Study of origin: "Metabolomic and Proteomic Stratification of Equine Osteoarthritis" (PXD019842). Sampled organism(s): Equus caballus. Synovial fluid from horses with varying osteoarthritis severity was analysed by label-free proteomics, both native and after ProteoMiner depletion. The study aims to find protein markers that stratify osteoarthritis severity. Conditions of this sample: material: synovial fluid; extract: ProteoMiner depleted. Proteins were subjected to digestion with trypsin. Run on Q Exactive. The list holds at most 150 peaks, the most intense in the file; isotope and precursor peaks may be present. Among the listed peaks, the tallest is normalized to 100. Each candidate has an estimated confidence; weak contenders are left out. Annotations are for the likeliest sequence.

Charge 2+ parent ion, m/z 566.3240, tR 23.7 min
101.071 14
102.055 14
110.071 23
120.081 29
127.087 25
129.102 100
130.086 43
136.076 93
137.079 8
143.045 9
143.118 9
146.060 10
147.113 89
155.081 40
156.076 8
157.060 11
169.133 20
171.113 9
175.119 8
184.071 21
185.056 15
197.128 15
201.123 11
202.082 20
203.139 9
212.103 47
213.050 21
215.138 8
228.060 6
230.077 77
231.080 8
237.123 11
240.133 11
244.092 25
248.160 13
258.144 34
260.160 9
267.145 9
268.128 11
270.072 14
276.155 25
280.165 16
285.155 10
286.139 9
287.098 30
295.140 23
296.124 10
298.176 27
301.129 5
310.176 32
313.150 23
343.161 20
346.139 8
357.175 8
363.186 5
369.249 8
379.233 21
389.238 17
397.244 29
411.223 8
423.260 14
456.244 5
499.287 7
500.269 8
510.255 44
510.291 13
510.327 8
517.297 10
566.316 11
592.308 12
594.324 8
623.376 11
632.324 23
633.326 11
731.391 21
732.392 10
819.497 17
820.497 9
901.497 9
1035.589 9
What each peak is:
147.113	y1
310.176	y2
423.260	y3
623.376	y5
819.497	y7
155.081	b2
212.103	b3
313.150	b4
129.102	y1-H2O
130.086	y1-NH3
295.140	b4-H2O
592.308	b7-H2O
127.087	a2
285.155	a4
280.165	int. TPV-H2O
298.176	int. TPV
397.244	int. PVTV
510.327	int. PVTVI
136.076	imm(Y)
137.079	imm(Y) isotope
820.497	y7 isotope
Putative IDs:
1. PGGTPVTVIYK - 99%
Calculated mass: 1130.6336 Da
Bond coverage: 7 of 10
Protein: Immmunoglobulin lambda light chain variable region (IGL, A0A0A1E417)
Protein positions: 58-68